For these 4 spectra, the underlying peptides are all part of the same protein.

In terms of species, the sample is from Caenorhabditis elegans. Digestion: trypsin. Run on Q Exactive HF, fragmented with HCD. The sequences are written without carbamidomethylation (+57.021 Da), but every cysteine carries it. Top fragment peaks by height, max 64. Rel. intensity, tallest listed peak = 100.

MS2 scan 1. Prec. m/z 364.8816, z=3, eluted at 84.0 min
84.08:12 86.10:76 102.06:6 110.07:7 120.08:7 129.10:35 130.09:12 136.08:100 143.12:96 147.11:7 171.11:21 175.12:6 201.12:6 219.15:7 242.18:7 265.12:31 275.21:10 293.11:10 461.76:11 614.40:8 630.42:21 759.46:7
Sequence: AVYEELLKK
How sure: 99%
Competing matches: -
Annotation: 147.11 [y1], 275.21 [y2], 630.42 [y5], 759.46 [y6], 461.76 [y7++], 171.11 [b2], 129.10 [y1-H2O], 130.09 [y1-NH3], 143.12 [a2], 242.18 [int. LK], 265.12 [int. YE-CO], 293.11 [int. YE], 84.08 [K-NH3 immonium], 86.10 [L/I immonium], 102.06 [E immonium], 136.08 [Y immonium]

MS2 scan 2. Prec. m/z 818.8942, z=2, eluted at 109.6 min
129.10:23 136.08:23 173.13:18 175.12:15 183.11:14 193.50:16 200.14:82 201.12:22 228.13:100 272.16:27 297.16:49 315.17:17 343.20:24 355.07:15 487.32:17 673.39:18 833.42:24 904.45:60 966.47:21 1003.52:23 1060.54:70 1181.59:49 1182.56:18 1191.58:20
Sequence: NLSMMGVACGEGGLIK
How sure: 99%
Competing matches: -
Annotation: 487.32 [y5], 673.39 [y7], 833.42 [y8], 904.45 [y9], 1003.52 [y10], 1060.54 [y11], 1191.58 [y12], 228.13 [b2], 315.17 [b3], 129.10 [y1-H2O], 297.16 [b3-H2O], 200.14 [a2], 173.13 [int. LS-CO], 183.11 [int. LS-H2O], 201.12 [int. LS]

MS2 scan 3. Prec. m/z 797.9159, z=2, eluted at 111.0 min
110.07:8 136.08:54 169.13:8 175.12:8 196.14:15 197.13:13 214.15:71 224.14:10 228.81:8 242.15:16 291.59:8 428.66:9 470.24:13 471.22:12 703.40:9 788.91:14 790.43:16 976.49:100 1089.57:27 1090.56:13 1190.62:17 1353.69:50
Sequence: QIYTLGESAMVNLR
How sure: 99%
Competing matches: -
Annotation: 175.12 [y1], 703.40 [y6], 790.43 [y7], 976.49 [y9], 1089.57 [y10], 1190.62 [y11], 1353.69 [y12], 242.15 [b2], 224.14 [b2-H2O], 214.15 [a2], 788.91 [prec-H2O++], 136.08 [Y immonium]

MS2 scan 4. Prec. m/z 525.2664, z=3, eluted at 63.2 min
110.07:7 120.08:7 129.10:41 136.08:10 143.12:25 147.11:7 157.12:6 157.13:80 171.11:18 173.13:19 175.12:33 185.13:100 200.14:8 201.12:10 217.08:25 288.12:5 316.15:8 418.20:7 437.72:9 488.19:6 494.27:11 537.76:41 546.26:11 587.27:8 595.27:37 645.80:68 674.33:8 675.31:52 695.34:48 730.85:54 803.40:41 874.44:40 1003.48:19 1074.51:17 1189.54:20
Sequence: IAVTDAEAKEQNER
How sure: 99%
Competing matches: -
Annotation: 175.12 [y1], 418.20 [y3], 546.26 [y4], 675.31 [y5], 803.40 [y6], 874.44 [y7], 437.72 [y7++], 1003.48 [y8], 1074.51 [y9], 537.76 [y9++], 1189.54 [y10], 595.27 [y10++], 645.80 [y11++], 695.34 [y12++], 730.85 [y13++], 185.13 [b2], 157.13 [a2], 143.12 [int. AV-CO], 171.11 [int. AV], 173.13 [int. VT-CO], 200.14 [int. AK], 201.12 [int. VT], 217.08 [int. TD], 288.12 [int. TDA], 316.15 [int. VTD]

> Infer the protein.
E1 ubiquitin-activating enzyme (uba-1, Q27481).

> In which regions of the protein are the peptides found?
QIYTLGESAMVNLR (111-124), NLSMMGVACGEGGLIK (535-550), IAVTDAEAKEQNER (857-870), AVYEELLKK (1073-1081).

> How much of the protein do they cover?
They cover 5% of the protein, 53 of its 1113 residues.